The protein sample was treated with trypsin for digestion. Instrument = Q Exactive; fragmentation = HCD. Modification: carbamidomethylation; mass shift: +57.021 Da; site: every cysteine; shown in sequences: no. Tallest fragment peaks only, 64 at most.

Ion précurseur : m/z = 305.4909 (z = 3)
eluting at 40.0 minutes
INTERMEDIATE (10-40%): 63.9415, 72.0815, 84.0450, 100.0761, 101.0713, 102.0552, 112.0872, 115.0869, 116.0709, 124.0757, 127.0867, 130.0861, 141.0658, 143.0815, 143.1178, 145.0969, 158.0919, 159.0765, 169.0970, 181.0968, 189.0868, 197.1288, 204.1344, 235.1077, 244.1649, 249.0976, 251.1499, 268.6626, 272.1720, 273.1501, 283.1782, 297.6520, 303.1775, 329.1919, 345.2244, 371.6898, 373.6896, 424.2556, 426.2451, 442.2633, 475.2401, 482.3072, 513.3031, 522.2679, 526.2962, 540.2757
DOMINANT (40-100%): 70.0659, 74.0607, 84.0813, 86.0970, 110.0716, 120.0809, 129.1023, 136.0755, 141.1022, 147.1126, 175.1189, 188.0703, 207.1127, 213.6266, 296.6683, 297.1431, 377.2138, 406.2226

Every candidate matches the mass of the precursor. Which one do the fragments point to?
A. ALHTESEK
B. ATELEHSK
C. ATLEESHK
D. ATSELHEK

(D)
A count of matched b and y ions gives 3 for A, 3 for B, 3 for C and 5 for D.

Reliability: near certain
Identified fragments:
* 147.1126 = y1
* 74.0607 = y1(2+)
* 207.1127 = y3(2+)
* 526.2962 = y4
* 371.6898 = y6(2+)
* 129.1023 = y1-H2O
* 130.0861 = y1-NH3
* 145.0969 = a2
* 84.0450 = Imm-E-H2O
* 84.0813 = Imm-K-NH3
* 86.0970 = Imm-L/I
* 102.0552 = Imm-E
* 110.0716 = Imm-H